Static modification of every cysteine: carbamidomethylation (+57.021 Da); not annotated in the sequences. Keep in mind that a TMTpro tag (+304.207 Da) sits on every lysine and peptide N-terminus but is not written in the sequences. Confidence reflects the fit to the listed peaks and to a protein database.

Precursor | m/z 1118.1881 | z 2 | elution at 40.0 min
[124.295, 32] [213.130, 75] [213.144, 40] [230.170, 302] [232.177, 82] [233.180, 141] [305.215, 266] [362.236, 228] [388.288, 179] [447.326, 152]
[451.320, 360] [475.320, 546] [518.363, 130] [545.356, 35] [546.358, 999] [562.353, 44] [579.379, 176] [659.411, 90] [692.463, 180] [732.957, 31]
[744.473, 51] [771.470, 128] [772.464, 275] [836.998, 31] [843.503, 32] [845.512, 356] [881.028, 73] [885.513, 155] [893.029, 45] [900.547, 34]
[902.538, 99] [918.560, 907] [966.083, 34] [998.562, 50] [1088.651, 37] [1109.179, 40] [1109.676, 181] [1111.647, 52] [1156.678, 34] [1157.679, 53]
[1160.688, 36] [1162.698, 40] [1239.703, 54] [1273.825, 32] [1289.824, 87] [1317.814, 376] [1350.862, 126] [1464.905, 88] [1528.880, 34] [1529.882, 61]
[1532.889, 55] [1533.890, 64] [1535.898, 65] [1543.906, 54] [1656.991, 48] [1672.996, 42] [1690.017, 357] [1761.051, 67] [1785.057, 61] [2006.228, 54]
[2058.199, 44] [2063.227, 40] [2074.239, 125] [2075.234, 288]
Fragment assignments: 305.215 -> cleaved tag | 362.236 -> b1 | 447.326 -> a2 | 451.320 -> y1 | 475.320 -> b2 | 518.363 -> a3 | 546.358 -> b3 | 562.353 -> y2-NH3 | 579.379 -> y2 | 659.411 -> b7++ | 692.463 -> y3 | 732.957 -> y7++ | 771.470 -> b5 | 772.464 -> b9++ | 836.998 -> y9-NH3++ | 845.512 -> y9++ | 881.028 -> y10++ | 885.513 -> b6 | 893.029 -> b11++ | 900.547 -> y5-H2O | 918.560 -> y5 | 998.562 -> internal-PQNKPE | 1109.179 -> prec-H2O++ | 1109.676 -> prec-NH3++ | 1289.824 -> a7 | 1317.814 -> b7 | 1350.862 -> y6 | 1464.905 -> y7 | 1543.906 -> b9 | 1656.991 -> b10 | 1672.996 -> y9-NH3 | 1690.017 -> y9 | 1761.051 -> y10 | 1785.057 -> b11
Proposed sequence: GLAPQNKPELQK
Reliability: firm, 99%
Elemental formula: C82[13C]21H174N20[15N]6O27
Monoisotopic mass: 2234.3568 Da
Precursor error: +2.2 ppm
Protein match: Protein FAM107B (FAM107B, Q9H098)
Taxon: Homo sapiens

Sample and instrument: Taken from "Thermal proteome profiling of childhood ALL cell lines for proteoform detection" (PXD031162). Sample origin: Homo sapiens. Thermal proteome profiling of 20 childhood B cell precursor acute lymphoblastic leukemia cell lines was used to detect functional proteoform groups from peptide melting curves and to link proteoform thermal stability to drug sensitivity. Each TMTpro 16-plex set combines eight heating temperatures (41–63 °C) of two cell lines and was deeply fractionated by HiRIEF before LC-MS/MS. Cells heated 3 min at 8 temperatures (41–63 °C), freeze-thaw lysis, soluble fraction digested with Lys-C/trypsin, TMTpro 16-plex labeled (two cell lines per set), HiRIEF fractionation (pI 3-10), nanoLC C18 on Q Exactive HF, DDA top5 HCD. Experimental condition: material: cells; health: childhood B cell precursor acute lymphoblastic leukemia; extract: soluble protein after heat treatment; fraction: 55. The enzyme used for digestion was trypsin. Fragmentation: HCD; instrument: Q Exactive HF.